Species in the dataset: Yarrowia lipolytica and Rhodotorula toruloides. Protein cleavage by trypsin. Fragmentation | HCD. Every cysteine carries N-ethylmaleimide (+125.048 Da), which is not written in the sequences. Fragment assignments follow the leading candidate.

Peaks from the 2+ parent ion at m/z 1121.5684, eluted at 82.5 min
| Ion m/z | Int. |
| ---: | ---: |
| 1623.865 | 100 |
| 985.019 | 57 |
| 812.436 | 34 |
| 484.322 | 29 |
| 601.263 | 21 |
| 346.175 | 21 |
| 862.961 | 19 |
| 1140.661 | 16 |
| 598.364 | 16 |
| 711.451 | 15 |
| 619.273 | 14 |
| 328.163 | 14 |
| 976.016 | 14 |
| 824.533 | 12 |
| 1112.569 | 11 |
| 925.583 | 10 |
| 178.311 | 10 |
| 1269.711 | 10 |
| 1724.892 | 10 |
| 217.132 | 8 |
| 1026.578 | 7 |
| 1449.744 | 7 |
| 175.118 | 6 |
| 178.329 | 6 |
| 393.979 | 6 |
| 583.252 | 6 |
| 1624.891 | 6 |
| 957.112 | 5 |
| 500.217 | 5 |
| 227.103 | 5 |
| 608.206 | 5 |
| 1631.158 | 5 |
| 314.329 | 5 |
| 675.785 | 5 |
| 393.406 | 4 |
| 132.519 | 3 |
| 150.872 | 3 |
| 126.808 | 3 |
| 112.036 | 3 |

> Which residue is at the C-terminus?
R = arginine.

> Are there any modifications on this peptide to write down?
No modifications to list.

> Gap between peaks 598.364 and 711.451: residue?
The residue matching the gap of 113.087 is leucine or isoleucine (L/I), residue mass 113.084.

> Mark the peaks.
175.118 y(1) +R, 484.322 y(4) +PLV, 598.364 y(5) +N, 711.451 y(6) +L, 824.533 y(7) +L, 925.583 y(8) +T, 1140.661 y(10) +NT, 1269.711 y(11) +E, 1623.865 y(14) +PEQ, 812.436 y(14)^2+, 862.961 y(15)^2+ +T, 985.019 y(17)^2+ +PF, 619.273 b(6), 976.016 y(17)-18^2+, 500.217 b(5)-18, 601.263 b(6)-18, 1112.569 parent-18^2+, 227.103 internal PE, 328.163 internal TPF-18, 346.175 internal TPF

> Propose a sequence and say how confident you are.
  DGTPFTPEQENTTLLNPLVR, 0.99